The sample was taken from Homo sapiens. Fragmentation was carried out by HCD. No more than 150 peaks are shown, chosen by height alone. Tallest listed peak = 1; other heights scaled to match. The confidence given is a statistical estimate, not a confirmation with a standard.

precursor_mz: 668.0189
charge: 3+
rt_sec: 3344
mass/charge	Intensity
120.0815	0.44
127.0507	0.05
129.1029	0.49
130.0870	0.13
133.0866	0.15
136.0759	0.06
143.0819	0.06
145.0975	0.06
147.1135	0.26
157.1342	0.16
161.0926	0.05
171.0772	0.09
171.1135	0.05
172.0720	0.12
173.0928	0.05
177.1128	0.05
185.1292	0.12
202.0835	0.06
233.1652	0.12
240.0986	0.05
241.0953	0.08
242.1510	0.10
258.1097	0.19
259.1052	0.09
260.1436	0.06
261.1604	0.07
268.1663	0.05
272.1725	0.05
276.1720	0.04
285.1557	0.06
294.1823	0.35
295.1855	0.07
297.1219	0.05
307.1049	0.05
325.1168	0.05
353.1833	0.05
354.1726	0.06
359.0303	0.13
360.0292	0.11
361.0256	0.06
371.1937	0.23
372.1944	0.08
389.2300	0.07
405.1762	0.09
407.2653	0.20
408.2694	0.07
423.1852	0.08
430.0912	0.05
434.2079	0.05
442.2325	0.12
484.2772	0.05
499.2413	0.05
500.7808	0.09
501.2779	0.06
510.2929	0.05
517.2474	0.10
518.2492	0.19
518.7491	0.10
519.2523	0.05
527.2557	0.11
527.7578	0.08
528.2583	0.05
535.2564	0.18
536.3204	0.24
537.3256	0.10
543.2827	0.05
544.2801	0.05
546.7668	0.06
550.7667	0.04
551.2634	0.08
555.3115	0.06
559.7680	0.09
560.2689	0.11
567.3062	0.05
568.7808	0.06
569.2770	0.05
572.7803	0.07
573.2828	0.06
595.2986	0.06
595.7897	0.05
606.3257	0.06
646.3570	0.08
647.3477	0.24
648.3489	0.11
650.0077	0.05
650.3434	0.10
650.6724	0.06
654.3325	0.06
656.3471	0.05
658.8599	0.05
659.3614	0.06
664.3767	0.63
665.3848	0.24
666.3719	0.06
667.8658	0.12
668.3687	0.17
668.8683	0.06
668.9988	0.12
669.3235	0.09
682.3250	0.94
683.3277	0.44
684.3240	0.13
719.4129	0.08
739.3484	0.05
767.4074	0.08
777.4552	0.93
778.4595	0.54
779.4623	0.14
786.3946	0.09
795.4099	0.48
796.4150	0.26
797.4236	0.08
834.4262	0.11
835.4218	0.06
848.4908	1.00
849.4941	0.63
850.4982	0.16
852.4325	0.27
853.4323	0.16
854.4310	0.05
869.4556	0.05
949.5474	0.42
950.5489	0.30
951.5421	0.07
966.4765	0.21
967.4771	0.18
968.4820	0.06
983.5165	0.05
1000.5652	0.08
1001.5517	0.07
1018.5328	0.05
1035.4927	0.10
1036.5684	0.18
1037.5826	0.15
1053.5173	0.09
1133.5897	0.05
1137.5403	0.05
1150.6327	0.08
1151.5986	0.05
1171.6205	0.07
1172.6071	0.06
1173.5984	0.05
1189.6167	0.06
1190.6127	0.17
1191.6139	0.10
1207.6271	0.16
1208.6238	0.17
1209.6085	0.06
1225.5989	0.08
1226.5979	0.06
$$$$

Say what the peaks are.
147.1135 → y1
294.1823 → y2
407.2653 → y3
664.3767 → y5
777.4552 → y6
389.2300 → y6^2
848.4908 → y7
949.5474 → y8
1036.5684 → y9
1207.6271 → y11
260.1436 → b2
434.2079 → b4
535.2564 → b5
682.3250 → b6
795.4099 → b7
852.4325 → b8
966.4765 → b9
1053.5173 → b10
527.2557 → b10^2
1225.5989 → b12
129.1029 → y1-18
130.0870 → y1-17
276.1720 → y2-18
646.3570 → y5-18
647.3477 → y5-17
1133.5897 → y10-17
1189.6167 → y11-18
1190.6127 → y11-17
517.2474 → b5-18
834.4262 → b8-18
1035.4927 → b10-18
518.2492 → b10-18^2
1137.5403 → b11-17
568.7808 → b11-18^2
654.3325 → a6
145.0975 → int(TA-28)
157.1342 → int(AI-28)
171.1135 → int(IG)
172.0720 → int(GN)
173.0928 → int(TA)
185.1292 → int(AI)
202.0835 → int(NS)
233.1652 → int(FI-28)
240.0986 → int(QE-18)
241.0953 → int(GNS-18)
242.1510 → int(IQ)
258.1097 → int(QE)
259.1052 → int(GNS)
261.1604 → int(FI)
285.1557 → int(IGN)
353.1833 → int(IQE-18)
371.1937 → int(IQE)
442.2325 → int(AIQE)
484.2772 → int(IQEL)
120.0815 → immonium F
295.1855 → y2 iso1
372.1944 → int(IQE) iso1
408.2694 → y3 iso1
518.7491 → b10-18^2 iso1
519.2523 → b10-18^2 iso2
527.7578 → b10^2 iso1
528.2583 → b10^2 iso2
569.2770 → b11-18^2 iso1
648.3489 → y5-17 iso1
665.3848 → y5 iso1
683.3277 → b6 iso1
778.4595 → y6 iso1
779.4623 → y6 iso2
796.4150 → b7 iso1
797.4236 → b7 iso2
849.4941 → y7 iso1
850.4982 → y7 iso2
853.4323 → b8 iso1
854.4310 → b8 iso2
950.5489 → y8 iso1
967.4771 → b9 iso1
968.4820 → b9 iso2
1191.6139 → y11-17 iso1
1208.6238 → y11 iso1
1226.5979 → b12 iso1

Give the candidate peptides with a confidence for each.
KMSSTFIGNSTAIQELFK - 99%

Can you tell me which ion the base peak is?
At m/z 848.4908 the ion is y7, which denotes the last 7 residues (AIQELFK), charge 1+.

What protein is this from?
Tubulin beta-3 chain (TUBB3, Q13509), residues 362 to 379.